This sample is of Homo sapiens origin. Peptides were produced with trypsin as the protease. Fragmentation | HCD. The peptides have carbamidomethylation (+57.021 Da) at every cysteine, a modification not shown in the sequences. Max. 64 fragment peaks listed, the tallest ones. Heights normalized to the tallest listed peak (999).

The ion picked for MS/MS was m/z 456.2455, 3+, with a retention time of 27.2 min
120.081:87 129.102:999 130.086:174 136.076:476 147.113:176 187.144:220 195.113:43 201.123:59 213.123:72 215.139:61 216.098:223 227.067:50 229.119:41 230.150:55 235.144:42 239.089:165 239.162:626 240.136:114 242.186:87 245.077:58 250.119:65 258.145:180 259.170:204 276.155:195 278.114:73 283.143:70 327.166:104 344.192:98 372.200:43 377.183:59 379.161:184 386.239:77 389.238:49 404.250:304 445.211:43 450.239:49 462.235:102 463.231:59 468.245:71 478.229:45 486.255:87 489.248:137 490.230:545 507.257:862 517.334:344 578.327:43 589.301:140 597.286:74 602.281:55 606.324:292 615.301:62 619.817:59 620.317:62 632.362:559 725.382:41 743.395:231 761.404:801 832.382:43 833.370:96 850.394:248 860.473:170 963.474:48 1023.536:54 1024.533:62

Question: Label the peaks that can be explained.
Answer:
| m/z | ion |
|---|---|
| 129.10 | y1-H2O |
| 130.09 | y1-NH3 |
| 136.08 | immonium Y |
| 147.11 | y1 |
| 201.12 | VE-CO internal |
| 213.12 | b2-NH3 |
| 216.10 | TN internal |
| 227.07 | EN[Deamidated]-H2O internal |
| 229.12 | VE internal |
| 230.15 | b2 |
| 242.19 | LK internal |
| 245.08 | EN[Deamidated] internal |
| 250.12 | NY-CO internal |
| 258.15 | y2-H2O |
| 259.17 | y4^2 |
| 276.16 | y2 |
| 278.11 | NY internal |
| 327.17 | b3-NH3 |
| 344.19 | b3 |
| 372.20 | y6-H2O^2 |
| 377.18 | NYV internal |
| 379.16 | TNY internal |
| 386.24 | y3-H2O |
| 404.25 | y3 |
| 450.24 | precursor-H2O^3 |
| 478.23 | TNYV internal |
| 486.26 | EN[Deamidated]LK internal |
| 489.25 | b4-H2O |
| 490.23 | b4-NH3 |
| 507.26 | b4 |
| 517.33 | y4 |
| 578.33 | a5 |
| 589.30 | b5-NH3 |
| 606.32 | b5 |
| 619.82 | y10^2 |
| 620.32 | y10^2 13C |
| 632.36 | y5 |
| 743.40 | y6-H2O |
| 761.40 | y6 |
| 832.38 | b7-H2O |
| 833.37 | b7-NH3 |
| 850.39 | b7 |
| 860.47 | y7 |
| 963.47 | b8 |
| 1023.54 | y8 |
| 1024.53 | y8 13C |

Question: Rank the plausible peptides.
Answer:
#1 KTNYVEN[Deamidated]LKEK: 99%

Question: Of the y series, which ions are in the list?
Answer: y1, y2, y3, y4, y5, y6, y7, y8 and y10.

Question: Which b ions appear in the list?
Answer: b2, b3, b4, b5, b7 and b8.

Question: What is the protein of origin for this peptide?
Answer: Outer dynein arm-docking complex subunit 4 (ODAD4, Q96NG3), residues 496 to 506.

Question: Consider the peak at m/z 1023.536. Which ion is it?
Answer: The peak at m/z 1023.536 is assigned to y8, which represents the last 8 residues (YVENLKEK), charge 1+.